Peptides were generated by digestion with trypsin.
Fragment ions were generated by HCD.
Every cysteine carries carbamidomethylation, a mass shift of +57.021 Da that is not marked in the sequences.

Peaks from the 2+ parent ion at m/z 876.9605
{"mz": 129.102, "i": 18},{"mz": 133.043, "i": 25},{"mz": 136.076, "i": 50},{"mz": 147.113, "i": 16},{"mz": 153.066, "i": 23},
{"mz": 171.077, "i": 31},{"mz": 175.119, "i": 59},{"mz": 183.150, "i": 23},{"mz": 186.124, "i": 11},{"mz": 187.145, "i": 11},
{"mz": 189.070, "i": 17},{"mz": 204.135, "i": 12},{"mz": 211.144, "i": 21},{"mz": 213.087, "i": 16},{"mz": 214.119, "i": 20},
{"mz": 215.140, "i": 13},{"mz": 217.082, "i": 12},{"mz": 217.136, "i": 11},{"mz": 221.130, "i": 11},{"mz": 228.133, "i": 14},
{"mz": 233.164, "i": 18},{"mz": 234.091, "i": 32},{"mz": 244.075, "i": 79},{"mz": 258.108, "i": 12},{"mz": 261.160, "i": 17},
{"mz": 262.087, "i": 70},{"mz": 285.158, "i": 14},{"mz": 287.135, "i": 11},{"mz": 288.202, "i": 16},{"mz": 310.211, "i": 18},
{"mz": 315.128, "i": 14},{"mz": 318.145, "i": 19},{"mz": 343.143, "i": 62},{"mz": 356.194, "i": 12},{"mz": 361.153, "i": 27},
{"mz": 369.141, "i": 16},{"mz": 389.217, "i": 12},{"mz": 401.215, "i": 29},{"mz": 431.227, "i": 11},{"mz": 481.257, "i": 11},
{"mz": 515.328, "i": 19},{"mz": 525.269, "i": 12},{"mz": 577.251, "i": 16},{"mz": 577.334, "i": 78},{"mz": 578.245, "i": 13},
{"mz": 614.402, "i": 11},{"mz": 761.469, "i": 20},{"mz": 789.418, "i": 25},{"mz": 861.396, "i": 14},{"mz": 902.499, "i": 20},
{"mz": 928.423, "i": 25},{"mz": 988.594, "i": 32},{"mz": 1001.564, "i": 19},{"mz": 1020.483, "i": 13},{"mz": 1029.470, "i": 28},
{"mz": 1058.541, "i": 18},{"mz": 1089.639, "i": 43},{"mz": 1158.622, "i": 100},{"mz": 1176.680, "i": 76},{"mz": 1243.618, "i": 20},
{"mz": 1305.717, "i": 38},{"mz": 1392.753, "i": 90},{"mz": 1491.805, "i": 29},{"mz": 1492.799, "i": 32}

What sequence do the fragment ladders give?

The neutral mass calculated from the precursor m/z 876.9605 and charge 2+ is 1751.906 Da.

y series, C-terminal end first, starting from the mass of water plus a proton (19.018):
y1 175.119: +156.101 = R
y2 288.202: +113.083 = L/I
y4 515.328: +227.126 = a mass that would fit A + R, or L/I + N, or Q + V
y5 614.402: +99.074 = V
y6 761.469: +147.067 = F
y8 988.594: +227.125 = a mass that would fit A + R, or L/I + N, or Q + V
y9 1089.639: +101.045 = T
y10 1176.680: +87.041 = S
y11 1305.717: +129.037 = E
y12 1392.753: +87.036 = S
y13 1491.805: +99.052 = V
Between the last y ion and the whole peptide (MH+): 261.11 = a mass that would fit F + N

Start at 1.007 (a proton) and follow the b series from the N-terminus:
b2 262.087: +261.080 = a mass that would fit C(+57.02) + T, or M(+15.99) + N
b3 361.153: +99.066 = V

Together the steps give [gap 261.080]VSEST[gap 227.125]FV[gap 227.126]LR, with each open stretch written as its mass. Any L could be I.

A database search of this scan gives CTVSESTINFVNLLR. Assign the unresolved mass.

C[Carbamidomethyl]T weighs 261.078, for the gap of 261.080.
IN weighs 227.127, for the gap of 227.125.
NL weighs 227.127, for the gap of 227.126.
Calculated mass 1751.888 Da; observed 1751.906 Da.

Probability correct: 90%
Ions assigned:
- 133.043: a1
- 175.119: y1
- 186.124: int(VN-CO)
- 187.145: int(TI-CO)
- 214.119: int(VN)
- 215.140: int(TI)
- 217.082: int(SE)
- 228.133: int(IN)
- 234.091: a2
- 244.075: b2-H2O
- 262.087: b2
- 288.202: y2
- 343.143: b3-H2O
- 361.153: b3
- 515.328: y4
- 614.402: y5
- 761.469: y6
- 988.594: y8
- 1089.639: y9
- 1176.680: y10
- 1305.717: y11
- 1392.753: y12
- 1491.805: y13
- 1492.799: y13 M+1